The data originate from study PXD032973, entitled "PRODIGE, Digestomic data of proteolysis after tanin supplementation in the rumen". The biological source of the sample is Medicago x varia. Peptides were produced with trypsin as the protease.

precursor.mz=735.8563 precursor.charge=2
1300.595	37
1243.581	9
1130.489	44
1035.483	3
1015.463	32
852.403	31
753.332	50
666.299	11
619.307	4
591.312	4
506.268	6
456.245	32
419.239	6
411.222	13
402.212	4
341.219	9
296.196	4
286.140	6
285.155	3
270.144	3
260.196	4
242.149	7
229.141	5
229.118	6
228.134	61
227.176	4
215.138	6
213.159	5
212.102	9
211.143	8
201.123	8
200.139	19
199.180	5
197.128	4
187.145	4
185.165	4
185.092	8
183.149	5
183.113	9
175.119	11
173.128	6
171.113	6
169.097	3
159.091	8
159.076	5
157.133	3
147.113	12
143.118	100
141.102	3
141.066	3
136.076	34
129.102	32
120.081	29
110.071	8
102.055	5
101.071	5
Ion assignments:
- 143.12: a1
- 228.13: b2
- 753.33: y6
- 1130.49: y9
- 1300.60: y11
- 136.08: Y immonium
- 1015.46: y8
- 456.25: b4
- 852.40: y7
- 120.08: F immonium
- 200.14: a2
- 666.30: y5
- 175.12: y1
- 1243.58: y10
- 341.22: b3
- 185.09: internal SP
- 201.12: internal LD-CO
- 286.14: internal GLD
- 229.12: internal LD
- 419.24: y3
- 506.27: y4
- 171.11: b1
- 591.31: a5
- 619.31: b5
- 402.21: y3-NH3
Possible sequences:
#1 [Carbamidomethyl]-LGLDYVSC[Carbamidomethyl]SPFR, probability 85%
PTMs: carbamidomethylation on the N-terminus and carbamidomethylation on C8
Calculated mass: 1469.6973 Da
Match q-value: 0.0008
Neutral mass: 1469.698 Da
Order not fixed by the main ion series: P10-F11